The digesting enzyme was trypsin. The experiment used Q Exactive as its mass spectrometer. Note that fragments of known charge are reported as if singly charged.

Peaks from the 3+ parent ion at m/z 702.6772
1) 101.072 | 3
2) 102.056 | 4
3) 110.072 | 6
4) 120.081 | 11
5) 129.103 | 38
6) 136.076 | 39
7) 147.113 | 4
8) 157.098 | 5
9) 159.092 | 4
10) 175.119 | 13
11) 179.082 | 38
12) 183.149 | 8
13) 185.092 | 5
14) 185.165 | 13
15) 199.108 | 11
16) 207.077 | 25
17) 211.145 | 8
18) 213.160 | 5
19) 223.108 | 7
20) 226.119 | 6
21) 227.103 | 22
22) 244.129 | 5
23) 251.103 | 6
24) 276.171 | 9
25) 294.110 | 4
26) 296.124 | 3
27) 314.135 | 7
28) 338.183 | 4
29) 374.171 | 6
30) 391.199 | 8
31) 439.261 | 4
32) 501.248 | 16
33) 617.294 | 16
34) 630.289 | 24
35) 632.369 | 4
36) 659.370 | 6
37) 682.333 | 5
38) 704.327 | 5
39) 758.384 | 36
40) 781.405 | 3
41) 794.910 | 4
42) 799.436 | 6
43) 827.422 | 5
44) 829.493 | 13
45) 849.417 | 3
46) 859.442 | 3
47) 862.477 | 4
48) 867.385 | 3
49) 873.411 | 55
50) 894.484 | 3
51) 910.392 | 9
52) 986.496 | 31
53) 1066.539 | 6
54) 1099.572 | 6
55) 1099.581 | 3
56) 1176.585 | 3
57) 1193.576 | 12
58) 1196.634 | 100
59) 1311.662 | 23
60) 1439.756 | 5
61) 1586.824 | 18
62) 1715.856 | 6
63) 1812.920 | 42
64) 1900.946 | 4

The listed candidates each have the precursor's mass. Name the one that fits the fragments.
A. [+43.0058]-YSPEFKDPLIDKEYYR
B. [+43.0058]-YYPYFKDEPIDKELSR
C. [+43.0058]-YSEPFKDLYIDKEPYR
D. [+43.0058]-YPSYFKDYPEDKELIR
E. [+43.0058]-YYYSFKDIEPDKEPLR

A, [+43.0058]-YSPEFKDPLIDKEYYR. Matched ions (b and y): 17 for A, 3 for B, 10 for C, 3 for D and 2 for E.

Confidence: 0.90
Fragment ions: Imm-E 102.056; Imm-F 120.081; Imm-Y 136.076; internal SP-CO 157.098; y1 175.119; a1 179.082; internal PL-CO 183.149; internal SP 185.092; internal PE-CO 199.108; b1 207.077; internal PL 211.145; internal PE 227.103; internal KD 244.129; internal FK 276.171; b2 294.110; internal SPE-H2O 296.124; internal SPE 314.135; y2 338.183; internal PEF 374.171; internal FKD 391.199; y3 501.248; internal PEFKD 617.294; y4 630.289; y5 758.384; y6 873.411; b7 910.392; y7 986.496; y8 1099.581; y9 1196.634; y10 1311.662; y11 1439.756; y12 1586.824; y13 1715.856; y14 1812.920